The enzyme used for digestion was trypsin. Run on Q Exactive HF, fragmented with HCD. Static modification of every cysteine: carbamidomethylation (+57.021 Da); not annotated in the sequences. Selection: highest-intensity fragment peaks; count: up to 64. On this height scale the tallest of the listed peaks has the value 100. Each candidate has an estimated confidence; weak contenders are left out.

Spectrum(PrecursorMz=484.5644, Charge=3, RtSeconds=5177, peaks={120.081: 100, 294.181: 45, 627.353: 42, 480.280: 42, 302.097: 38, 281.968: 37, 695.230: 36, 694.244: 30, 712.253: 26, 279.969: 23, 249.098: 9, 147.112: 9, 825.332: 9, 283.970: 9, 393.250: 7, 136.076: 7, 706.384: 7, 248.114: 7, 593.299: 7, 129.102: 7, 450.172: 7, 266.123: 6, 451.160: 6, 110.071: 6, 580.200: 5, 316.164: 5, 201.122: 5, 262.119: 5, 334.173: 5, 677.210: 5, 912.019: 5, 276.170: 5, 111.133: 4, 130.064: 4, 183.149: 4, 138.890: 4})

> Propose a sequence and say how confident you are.
QHSDEDIFSVFK - almost certain

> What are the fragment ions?
imm F = 120.081 | y2 = 294.181 | y5 = 627.353 | y4 = 480.280 | b6-NH3 = 695.230 | b6-H2O = 694.244 | b6 = 712.253 | b2-NH3 = 249.098 | y1 = 147.112 | b7 = 825.332 | y3 = 393.250 | b2-H2O = 248.114 | y1-H2O = 129.102 | b4-H2O = 450.172 | b2 = 266.123 | b4-NH3 = 451.160 | imm H = 110.071 | b5-NH3 = 580.200 | internal-FSV-H2O = 316.164 | internal-FSV = 334.173 | y2-H2O = 276.170

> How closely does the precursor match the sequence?
The m/z should be 484.5649 in theory, so the error is -1.0 ppm.

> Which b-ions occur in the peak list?
b2, b6 and b7.

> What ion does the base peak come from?
m/z 120.081: imm F, the immonium ion of phenylalanine.

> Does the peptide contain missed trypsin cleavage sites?
It has none.